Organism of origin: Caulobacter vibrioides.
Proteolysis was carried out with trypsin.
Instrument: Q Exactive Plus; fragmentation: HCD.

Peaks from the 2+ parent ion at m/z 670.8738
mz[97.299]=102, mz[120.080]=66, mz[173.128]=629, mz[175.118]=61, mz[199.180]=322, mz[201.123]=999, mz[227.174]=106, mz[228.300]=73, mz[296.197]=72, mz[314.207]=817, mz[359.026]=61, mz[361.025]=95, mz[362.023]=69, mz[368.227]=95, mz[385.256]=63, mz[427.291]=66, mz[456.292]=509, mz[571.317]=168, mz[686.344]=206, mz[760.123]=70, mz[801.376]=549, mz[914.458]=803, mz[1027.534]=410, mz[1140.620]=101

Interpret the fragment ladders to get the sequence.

With a charge of 2+, the precursor at m/z 670.8738 amounts to 1339.733 Da as a neutral molecule.

Series: y; read from: C-terminus; start: water plus a proton (19.018):
y1 175.118: +156.100 = R
y3 385.256: +210.138 = tentatively L/I + P, order unknown
y4 456.292: +71.036 = A
y5 571.317: +115.025 = D
y6 686.344: +115.027 = D
y7 801.376: +115.032 = D
y8 914.458: +113.082 = L/I
y9 1027.534: +113.076 = L/I
y10 1140.620: +113.086 = L/I
Spacing between the final y ion and MH+: 200.12 = tentatively L/I + S, or T + V, order unknown

b ions: N-terminus first, starting mass one proton (1.007):
b2 201.123: +200.116 = tentatively L/I + S, or T + V, order unknown
b3 314.207: +113.084 = L/I
b4 427.291: +113.084 = L/I

Partial sequence: [gap 200.116]LLLDDDA[gap 210.138]R. Each L may be isoleucine.

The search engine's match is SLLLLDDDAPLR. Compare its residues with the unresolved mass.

200.116: SL, 200.116 by calculation
210.138: PL, 210.137 by calculation
The peptide's calculated mass is 1339.735 Da.

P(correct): 99%
Fragment assignments:
mz,ion
173.13,a2
175.12,y1
199.18,int LL-CO
201.12,b2
227.17,int LL
296.20,b3-H2O
314.21,b3
368.23,y3-NH3
385.26,y3
427.29,b4
456.29,y4
571.32,y5
686.34,y6
801.38,y7
914.46,y8
1027.53,y9
1140.62,y10